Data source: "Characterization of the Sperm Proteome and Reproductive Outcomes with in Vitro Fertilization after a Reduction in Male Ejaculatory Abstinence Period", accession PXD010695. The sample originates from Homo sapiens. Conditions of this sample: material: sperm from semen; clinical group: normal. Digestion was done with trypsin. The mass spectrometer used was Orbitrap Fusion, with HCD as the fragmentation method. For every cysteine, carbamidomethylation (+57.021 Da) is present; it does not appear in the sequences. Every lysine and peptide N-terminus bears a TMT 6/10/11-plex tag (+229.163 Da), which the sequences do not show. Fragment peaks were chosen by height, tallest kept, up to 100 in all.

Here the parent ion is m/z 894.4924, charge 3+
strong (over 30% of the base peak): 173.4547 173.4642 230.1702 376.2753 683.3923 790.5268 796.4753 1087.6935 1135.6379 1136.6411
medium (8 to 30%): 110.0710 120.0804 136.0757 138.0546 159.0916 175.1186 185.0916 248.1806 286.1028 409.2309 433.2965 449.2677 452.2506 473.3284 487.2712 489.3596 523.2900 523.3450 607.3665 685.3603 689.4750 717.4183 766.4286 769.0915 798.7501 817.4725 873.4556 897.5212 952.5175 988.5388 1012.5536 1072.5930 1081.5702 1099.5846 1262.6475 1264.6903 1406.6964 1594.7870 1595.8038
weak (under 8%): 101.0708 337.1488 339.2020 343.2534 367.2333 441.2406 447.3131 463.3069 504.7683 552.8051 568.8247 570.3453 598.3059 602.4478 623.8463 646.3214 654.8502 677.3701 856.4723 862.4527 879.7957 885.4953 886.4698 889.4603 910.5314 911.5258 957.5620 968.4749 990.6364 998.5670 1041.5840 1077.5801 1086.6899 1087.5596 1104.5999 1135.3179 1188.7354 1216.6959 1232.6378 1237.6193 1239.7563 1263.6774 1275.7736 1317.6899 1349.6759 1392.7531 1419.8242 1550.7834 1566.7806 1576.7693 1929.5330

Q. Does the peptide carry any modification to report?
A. No modifications to list.

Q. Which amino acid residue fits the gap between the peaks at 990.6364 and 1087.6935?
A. Delta = 97.0571; match: proline (P) (residue mass 97.0528).

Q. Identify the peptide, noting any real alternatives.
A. QEPVITDSYSGSTPSITSLIK (confidence 99%)

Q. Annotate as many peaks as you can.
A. 1087.6935: y8, 376.2753: y1, 683.3923: b4, 230.1702: tag ion, 796.4753: b5, 790.5268: y5, 136.0757: imm. Y, 489.3596: y2, 1081.5702: b8-H2O, 1012.5536: b7, 689.4750: y4, 1099.5846: b8, 487.2712: b2, 1262.6475: b9, 897.5212: b6, 1595.8038: b13 M+1, 1594.7870: b13, 1406.6964: b11, 1349.6759: b10, 990.6364: y7, 602.4478: y3, 1576.7693: b13-H2O, 1188.7354: y9, 101.0708: imm. Q, 1275.7736: y10, 1566.7806: a13, 1419.8242: y12